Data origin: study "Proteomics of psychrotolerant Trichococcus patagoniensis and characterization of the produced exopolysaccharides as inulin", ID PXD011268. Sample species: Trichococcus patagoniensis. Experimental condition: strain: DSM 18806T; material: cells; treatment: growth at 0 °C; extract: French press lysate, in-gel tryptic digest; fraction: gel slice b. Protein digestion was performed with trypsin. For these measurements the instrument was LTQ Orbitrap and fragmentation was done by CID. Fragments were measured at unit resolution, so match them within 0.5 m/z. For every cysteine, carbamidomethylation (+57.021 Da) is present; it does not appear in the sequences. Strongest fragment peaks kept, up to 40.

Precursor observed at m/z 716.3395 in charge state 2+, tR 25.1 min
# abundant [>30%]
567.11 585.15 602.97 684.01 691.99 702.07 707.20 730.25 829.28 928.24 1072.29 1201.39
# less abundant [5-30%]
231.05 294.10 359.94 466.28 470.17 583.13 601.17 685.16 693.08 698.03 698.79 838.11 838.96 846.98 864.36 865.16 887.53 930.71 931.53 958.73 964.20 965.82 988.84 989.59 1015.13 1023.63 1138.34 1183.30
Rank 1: TEEGSVVYTGDFK
Confidence: 99%
Also possible: none in contention
Mods: none
Monoisotopic mass: 1430.6565 Da
Mass error: +5.5 ppm
Share of listed intensity explained: 69%
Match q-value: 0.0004
Protein: Ribonuclease J (rnj, A0A2T5IRE2)
Species: Trichococcus patagoniensis
Precursor neutral mass: 1430.664 Da
Stretches of unproven order: T1-E2, G10-D11, F12-K13
Labelled peaks:
b2: 231.05
y2: 294.10
b3: 359.94
y4: 466.28
y5: 567.11
b6-H2O: 585.15
y11^2: 601.17
b6: 602.97
b7: 702.07
prec-H2O^2: 707.20
y6: 730.25
y7: 829.28
b8: 865.16
y8: 928.24
y9: 1015.13
y10: 1072.29
b11: 1138.34
y11-H2O: 1183.30
y11: 1201.39